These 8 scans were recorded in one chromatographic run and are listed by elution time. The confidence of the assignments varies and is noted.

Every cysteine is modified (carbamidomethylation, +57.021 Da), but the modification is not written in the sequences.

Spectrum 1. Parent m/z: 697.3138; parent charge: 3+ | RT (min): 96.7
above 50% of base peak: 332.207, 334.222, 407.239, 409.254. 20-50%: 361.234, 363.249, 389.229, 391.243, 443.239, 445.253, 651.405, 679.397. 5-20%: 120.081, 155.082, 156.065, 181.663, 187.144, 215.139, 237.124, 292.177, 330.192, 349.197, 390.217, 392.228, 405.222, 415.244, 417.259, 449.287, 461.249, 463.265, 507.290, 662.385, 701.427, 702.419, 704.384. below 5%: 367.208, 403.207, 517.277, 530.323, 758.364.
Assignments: {"187.144": "a2", "120.081": "Imm-F", "237.124": "y2", "215.139": "b2", "758.364": "b8"}
Match: TISEAGQAM[+15.9949]ASTEGNVTGMFA via the M+1 peak
Confidence: long shot
Could also be: TISEAGQAMASTEGNVTGM[+15.9949]FA via the M+1 peak (long shot)

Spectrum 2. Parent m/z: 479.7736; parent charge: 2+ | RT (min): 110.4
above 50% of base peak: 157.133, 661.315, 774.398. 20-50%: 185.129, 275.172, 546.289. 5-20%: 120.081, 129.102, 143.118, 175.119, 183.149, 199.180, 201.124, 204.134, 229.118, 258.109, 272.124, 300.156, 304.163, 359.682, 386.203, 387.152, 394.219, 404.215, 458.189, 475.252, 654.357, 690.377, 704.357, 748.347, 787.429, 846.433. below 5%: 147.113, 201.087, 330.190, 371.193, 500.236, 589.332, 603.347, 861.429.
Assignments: {"690.377": "y6", "175.119": "y1", "143.118": "a2", "394.219": "y7^2", "787.429": "y7", "603.347": "y5"}
Match: GIPSSEVIR via the M+1 peak
Confidence: likely
Could also be: RLREEAGK (long shot)

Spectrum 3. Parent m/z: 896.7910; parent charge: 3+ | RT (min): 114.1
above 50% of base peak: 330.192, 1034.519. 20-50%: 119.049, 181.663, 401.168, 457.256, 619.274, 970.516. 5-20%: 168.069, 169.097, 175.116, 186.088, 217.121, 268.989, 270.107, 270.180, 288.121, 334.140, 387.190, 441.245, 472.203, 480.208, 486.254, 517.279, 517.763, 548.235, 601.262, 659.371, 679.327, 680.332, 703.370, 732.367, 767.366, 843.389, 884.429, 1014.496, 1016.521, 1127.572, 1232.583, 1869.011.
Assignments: {"1034.519": "y10", "517.763": "y10^2", "1127.572": "b12", "486.254": "b5", "680.332": "y6", "387.190": "b4", "1016.521": "y10-H2O", "270.180": "int(VVA)", "767.366": "y7", "1014.496": "b11", "270.107": "b3-H2O", "288.121": "b3", "703.370": "y7-CH4SO"}
Match: ASEVVANGSAQLLEGQVPAVSTM[+15.9949]VDAK via the M+1 peak
Confidence: very likely

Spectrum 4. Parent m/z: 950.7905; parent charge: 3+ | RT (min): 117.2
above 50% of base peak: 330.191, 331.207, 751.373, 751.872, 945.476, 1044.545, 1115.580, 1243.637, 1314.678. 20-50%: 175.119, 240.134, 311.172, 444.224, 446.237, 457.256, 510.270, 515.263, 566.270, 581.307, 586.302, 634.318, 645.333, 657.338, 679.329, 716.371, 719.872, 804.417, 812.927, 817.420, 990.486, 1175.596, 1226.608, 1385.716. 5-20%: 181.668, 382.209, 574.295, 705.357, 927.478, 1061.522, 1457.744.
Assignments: {"751.872": "y15^2+i", "1243.637": "y13-CH4SO", "751.373": "y15^2", "804.417": "y8", "990.486": "y10", "634.318": "y6", "175.119": "y1", "705.357": "y7", "1061.522": "y11"}
Match: EYGVSQMPVVGAEPPVM[+15.9949]AGEVAGSVSER via the M+2 peak
Confidence: very likely

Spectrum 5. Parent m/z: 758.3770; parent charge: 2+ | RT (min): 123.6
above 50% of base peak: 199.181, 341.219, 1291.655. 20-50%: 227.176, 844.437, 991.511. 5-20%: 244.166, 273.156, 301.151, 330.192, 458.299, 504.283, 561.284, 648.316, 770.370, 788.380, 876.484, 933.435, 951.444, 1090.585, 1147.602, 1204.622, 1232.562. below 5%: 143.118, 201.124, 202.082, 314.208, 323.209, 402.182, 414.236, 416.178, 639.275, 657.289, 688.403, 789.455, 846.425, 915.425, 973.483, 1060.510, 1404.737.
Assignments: {"844.437": "y8", "1232.562": "y12", "561.284": "y5", "648.316": "y6", "973.483": "y9", "143.118": "a2", "1060.510": "y10"}
Match: GILN[+0.9840]GSEPVSPASMR
Confidence: very likely

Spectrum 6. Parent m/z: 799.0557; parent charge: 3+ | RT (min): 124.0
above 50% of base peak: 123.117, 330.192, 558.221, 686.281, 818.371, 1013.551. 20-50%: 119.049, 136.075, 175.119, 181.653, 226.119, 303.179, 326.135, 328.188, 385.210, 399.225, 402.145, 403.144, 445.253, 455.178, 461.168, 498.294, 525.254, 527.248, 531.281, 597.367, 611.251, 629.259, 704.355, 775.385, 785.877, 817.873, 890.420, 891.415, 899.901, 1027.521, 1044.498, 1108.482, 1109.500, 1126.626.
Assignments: {"818.371": "y17^2+i", "498.294": "b5", "328.188": "b3", "891.415": "y9+i", "890.420": "y9", "1108.482": "y11", "597.367": "b6", "136.075": "Imm-Y", "175.119": "y1", "817.873": "y17^2", "445.253": "y5", "775.385": "y8", "527.248": "int(PGSDAV)", "1044.498": "y11-CH4SO", "399.225": "int(DIVA)", "704.355": "y7", "303.179": "y3"}
Match: VDIVAVYPGSDAVAM[+15.9949]DACVAAGAR via the M+1 peak
Confidence: very likely

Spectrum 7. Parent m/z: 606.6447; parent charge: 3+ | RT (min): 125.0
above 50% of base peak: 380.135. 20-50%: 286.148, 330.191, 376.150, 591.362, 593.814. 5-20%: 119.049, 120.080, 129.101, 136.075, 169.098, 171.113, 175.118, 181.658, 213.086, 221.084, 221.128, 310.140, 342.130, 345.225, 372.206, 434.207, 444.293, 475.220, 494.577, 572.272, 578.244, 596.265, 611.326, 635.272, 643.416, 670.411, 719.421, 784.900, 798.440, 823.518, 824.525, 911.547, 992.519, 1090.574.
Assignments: {"593.814": "y11^2", "591.362": "y5", "376.150": "int(PDY)", "120.080": "Imm-F", "175.118": "y1", "444.293": "y4", "345.225": "y3", "719.421": "y6", "136.075": "Imm-Y", "475.220": "int(VPDY)", "129.101": "a2", "596.265": "int(PPDSAQ)", "310.140": "int(PPD)", "434.207": "int(SAQF)", "992.519": "y9", "572.272": "int(PDYVP)"}
Match: GVPDYVPPDSAQFVAVR via the M+1 peak
Confidence: very likely

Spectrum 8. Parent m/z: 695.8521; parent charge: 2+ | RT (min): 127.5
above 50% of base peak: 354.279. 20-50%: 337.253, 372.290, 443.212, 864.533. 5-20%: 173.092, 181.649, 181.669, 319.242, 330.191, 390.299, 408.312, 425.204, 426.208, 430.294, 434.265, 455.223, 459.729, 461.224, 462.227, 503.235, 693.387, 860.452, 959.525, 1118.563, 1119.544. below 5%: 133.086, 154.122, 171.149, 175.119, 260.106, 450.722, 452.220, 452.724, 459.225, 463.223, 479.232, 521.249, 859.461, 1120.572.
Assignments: {"1119.544": "y9", "860.452": "y7", "959.525": "y8", "173.092": "b2", "175.119": "y1"}
Match: TAVCVDTILN[+0.9840]QR
Confidence: long shot
Could also be: TAVCVDTILNQ[+0.9840]R (long shot)

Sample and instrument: The sample comes from Mycobacterium tuberculosis H37Rv. Peptides were produced with trypsin as the protease. Instrument = Orbitrap Eclipse.